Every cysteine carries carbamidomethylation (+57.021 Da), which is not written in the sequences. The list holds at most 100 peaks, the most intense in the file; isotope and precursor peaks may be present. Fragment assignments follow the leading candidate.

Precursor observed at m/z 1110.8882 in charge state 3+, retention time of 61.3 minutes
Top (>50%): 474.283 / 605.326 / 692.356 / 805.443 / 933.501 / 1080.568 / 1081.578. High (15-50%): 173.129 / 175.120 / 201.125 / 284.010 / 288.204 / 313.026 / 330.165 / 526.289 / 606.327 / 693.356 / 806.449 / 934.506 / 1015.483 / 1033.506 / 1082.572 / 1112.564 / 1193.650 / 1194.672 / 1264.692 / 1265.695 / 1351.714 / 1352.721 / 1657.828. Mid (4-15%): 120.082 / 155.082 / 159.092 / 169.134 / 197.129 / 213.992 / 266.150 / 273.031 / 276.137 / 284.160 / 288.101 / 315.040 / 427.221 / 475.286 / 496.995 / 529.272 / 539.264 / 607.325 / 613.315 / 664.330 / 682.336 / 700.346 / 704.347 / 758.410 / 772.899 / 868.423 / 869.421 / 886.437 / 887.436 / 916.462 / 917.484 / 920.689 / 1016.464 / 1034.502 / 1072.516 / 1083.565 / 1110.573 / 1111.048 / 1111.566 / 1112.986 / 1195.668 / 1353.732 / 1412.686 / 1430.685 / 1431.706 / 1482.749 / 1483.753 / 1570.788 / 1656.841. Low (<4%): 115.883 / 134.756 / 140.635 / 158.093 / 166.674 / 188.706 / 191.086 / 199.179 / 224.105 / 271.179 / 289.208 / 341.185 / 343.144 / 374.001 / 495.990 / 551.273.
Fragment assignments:
120.082  F immonium
155.082  int. GP
158.093  y1-17
159.092  W immonium
169.134  int. PV-28
173.129  a2
175.120  y1
197.129  int. PV
201.125  b2
266.150  int. PVS-18
271.179  y2-17
276.137  int. FQ
284.160  int. PVS
288.204  y2
289.208  y2 M+1
330.165  b3
341.185  int. PGSV
427.221  b4
474.283  y3
475.286  y3 M+1
526.289  b5
605.326  y4
606.327  y4 M+1
607.325  y4 M+2
613.315  b6
682.336  b7-18
692.356  y5
693.356  y5 M+1
700.346  b7
704.347  int. PVSSWF
805.443  y6
806.449  y6 M+1
868.423  b8-18
886.437  b8
887.436  b8 M+1
916.462  y7-17
933.501  y7
934.506  y7 M+1
1015.483  b9-18
1033.506  b9
1034.502  b9 M+1
1072.516  b10-18
1080.568  y8
1081.578  y8 M+1
1112.564  y20-17^2
1193.650  y9
1264.692  y10
1265.695  y10 M+1
1351.714  y11
1352.721  y11 M+1
1353.732  y11 M+2
1412.686  b14-18
1430.685  b14
1482.749  y12
1483.753  y12 M+1
1656.841  y14
Top hit: SIEPVSSWFGPGSVLMSSMSALFQLSMWIR
Assignment confidence: 0.99
Mods: none
Chemical formula: C152H232N36O42S3
Calculated mass: 3329.6287 Da
Precursor error: +4.2 ppm
Precursor neutral mass: 3329.643 Da
Order not shown by the fragments: S1-I2, G10-V14, L15-M16

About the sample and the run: In terms of species, the sample is from Homo sapiens. Enzyme used for proteolysis: trypsin. Dissociation method: HCD.